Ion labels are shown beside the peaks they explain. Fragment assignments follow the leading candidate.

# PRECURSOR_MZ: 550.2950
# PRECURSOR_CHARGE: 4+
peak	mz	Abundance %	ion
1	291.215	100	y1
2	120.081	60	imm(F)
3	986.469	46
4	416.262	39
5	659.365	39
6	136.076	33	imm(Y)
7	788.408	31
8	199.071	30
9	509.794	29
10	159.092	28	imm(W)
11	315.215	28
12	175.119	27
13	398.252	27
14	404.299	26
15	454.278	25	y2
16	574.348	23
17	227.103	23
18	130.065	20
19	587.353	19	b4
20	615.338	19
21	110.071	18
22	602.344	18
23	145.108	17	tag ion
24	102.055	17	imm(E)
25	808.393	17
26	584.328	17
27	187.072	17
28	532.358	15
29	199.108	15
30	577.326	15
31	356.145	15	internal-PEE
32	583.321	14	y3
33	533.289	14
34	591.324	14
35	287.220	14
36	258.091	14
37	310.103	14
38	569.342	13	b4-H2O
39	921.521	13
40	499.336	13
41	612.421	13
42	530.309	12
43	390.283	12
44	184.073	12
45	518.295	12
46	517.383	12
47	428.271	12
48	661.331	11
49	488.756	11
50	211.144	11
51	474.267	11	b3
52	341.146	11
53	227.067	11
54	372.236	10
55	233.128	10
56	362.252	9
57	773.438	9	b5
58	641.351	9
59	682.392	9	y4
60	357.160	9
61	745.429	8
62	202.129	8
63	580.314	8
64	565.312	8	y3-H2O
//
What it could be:
  (itraq4)-EISLWFQPEELVEYK(itraq4), probability 99%
Modified residues: an iTRAQ 4-plex tag on the N-terminus and an iTRAQ 4-plex tag on K15 | Calculated monoisotopic mass: 2197.1551 Da | Error: -1.9 ppm | Matched intensity: 31% | From protein: Nucleoside diphosphate kinase A (Nme1, P15532) | Protein positions: 129-143 | Protein's organism: Mus musculus | Neutral mass: 2197.151 Da

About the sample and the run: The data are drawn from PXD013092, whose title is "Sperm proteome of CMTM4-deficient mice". The sample analysed here came from Mus musculus. The sample: material: sperm; itraq mix: Cmtm4 knockout and wild type. Protease: trypsin. Acquired on Q Exactive.